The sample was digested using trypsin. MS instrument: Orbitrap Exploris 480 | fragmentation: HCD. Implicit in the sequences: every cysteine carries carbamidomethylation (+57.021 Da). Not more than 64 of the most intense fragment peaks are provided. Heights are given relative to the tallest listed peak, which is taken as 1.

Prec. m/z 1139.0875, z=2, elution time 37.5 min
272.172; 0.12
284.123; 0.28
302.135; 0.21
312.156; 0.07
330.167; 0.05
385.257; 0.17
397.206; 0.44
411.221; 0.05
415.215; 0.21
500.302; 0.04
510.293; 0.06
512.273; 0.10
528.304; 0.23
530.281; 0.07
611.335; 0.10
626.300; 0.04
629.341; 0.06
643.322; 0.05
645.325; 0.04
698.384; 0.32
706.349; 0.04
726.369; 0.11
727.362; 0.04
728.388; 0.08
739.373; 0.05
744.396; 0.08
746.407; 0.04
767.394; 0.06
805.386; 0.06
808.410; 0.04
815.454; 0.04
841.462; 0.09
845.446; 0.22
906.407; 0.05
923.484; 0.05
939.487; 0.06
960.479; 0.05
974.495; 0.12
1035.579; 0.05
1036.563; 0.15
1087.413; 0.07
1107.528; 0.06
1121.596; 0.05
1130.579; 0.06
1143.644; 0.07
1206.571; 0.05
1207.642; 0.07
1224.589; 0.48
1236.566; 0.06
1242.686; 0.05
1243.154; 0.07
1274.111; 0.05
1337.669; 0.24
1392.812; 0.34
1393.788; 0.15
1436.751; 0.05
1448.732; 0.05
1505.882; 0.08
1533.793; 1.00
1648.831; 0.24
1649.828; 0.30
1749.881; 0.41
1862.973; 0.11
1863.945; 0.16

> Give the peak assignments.
y2+ 272.172; b3-H2O+ 284.123; b3+ 302.135; internal DPV 312.156; internal LTD 330.167; y3+ 385.257; b4-H2O+ 397.206; b4+ 415.215; b5-H2O+ 510.293; b5+ 528.304; b6-H2O+ 611.335; b6+ 629.341; y6+ 698.384; b7-H2O+ 726.369; y13++ 767.394; y7+ 845.446; y16-NH3++ 923.484; y8+ 974.495; b10-H2O+ 1035.579; parent-NH3++ 1130.579; y10-H2O+ 1206.571; y10+ 1224.589; y11+ 1337.669; y12+ 1436.751; y13+ 1533.793; y14+ 1648.831; y14+ M+1 1649.828; y15+ 1749.881; y16+ 1862.973

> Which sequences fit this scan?
DVSILTDPVISYEFPTDLPR - 0.99